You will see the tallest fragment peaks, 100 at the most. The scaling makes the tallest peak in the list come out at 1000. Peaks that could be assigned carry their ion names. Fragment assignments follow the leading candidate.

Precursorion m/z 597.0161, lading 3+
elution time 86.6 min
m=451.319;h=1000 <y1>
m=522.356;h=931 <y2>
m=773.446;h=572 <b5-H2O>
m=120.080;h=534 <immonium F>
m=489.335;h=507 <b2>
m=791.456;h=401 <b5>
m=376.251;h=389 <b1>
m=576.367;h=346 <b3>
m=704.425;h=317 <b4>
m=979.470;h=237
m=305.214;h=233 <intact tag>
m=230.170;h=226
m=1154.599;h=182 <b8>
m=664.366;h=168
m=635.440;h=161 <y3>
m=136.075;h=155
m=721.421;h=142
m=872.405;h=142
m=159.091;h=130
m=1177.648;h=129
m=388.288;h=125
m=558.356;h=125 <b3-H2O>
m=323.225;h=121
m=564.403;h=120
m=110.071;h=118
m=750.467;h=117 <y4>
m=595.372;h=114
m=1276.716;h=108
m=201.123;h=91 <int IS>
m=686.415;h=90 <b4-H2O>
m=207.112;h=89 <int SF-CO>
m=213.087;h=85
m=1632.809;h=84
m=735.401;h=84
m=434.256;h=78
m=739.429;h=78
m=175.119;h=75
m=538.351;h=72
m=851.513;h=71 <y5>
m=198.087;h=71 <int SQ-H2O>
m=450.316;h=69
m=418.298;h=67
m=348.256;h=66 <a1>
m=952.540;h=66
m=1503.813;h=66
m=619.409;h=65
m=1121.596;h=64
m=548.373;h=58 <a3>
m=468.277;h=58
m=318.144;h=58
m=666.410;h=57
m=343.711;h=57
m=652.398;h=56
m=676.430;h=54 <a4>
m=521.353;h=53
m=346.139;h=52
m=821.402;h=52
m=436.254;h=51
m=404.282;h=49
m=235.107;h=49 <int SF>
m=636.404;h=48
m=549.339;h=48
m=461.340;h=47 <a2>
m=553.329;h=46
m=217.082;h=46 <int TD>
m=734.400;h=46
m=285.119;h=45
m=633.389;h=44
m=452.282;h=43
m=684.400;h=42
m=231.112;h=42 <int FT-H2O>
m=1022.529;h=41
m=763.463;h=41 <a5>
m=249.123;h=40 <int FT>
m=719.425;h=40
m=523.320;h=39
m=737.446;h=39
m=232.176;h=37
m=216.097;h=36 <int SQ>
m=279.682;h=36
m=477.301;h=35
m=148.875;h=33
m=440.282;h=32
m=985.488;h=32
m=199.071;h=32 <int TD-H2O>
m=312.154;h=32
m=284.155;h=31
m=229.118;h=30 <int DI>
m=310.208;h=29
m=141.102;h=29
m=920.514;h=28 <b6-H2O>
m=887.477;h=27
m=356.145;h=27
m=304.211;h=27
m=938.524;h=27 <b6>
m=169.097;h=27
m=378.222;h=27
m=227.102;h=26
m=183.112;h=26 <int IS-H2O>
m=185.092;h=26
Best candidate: [+304.2071]-AISQSFTDIAK[+304.2071] (very high)
Formula: C68[13C]14H135N15[15N]4O24; Calculated monoisotopic mass: 1788.0278 Da; Mass error: -0.8 ppm; Backbone bonds with an ion: 10 of 10; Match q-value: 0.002; Specificity: one end was not made by the enzyme; Stretches of unproven order: none

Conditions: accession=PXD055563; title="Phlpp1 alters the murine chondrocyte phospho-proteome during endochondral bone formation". Source organism: Mus musculus. Sample details: material: chondrocytes; extract: total protein (unenriched); fraction: 10. Digestion was done with trypsin. Tandem mass spectra were obtained on Orbitrap Fusion Lumos.